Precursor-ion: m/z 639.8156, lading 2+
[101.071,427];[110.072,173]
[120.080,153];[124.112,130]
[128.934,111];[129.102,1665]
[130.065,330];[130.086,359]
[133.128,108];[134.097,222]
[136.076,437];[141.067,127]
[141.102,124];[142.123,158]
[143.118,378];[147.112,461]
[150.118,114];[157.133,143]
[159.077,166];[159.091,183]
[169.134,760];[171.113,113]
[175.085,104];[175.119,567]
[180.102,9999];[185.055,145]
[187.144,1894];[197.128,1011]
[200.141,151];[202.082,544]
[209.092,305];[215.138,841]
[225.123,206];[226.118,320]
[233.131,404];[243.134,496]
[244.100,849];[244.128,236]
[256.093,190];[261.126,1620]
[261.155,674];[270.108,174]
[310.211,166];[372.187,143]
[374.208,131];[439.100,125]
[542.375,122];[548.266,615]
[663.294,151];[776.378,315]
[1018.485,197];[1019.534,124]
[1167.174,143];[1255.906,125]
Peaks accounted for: {"129.102": "y1-18", "130.086": "y1-17", "147.112": "y1", "197.128": "b2-64", "233.131": "a2", "244.128": "y2-17", "261.126": "b2", "261.155": "y2", "310.211": "b3-64", "372.187": "y3-18", "374.208": "b3", "548.266": "y5", "663.294": "y6", "776.378": "y7"}
Best match: LM(+15.99)IELDGTENK (prob. 99%)
PTMs: oxidation on M2 | Elemental formula: C53H91N13O21S | Theoretical neutral mass: 1277.6173 Da | Species: Priestia megaterium | Precursor neutral mass: 1277.617 Da | Stretches of unproven order: L1-M2, G7-E9

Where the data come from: Origin (species): Priestia megaterium NBRC 15308 = ATCC 14581. Recorded for this sample: strain: NBRC 15308 (ATCC 14581). Digestion protease: trypsin. The data come from Q Exactive.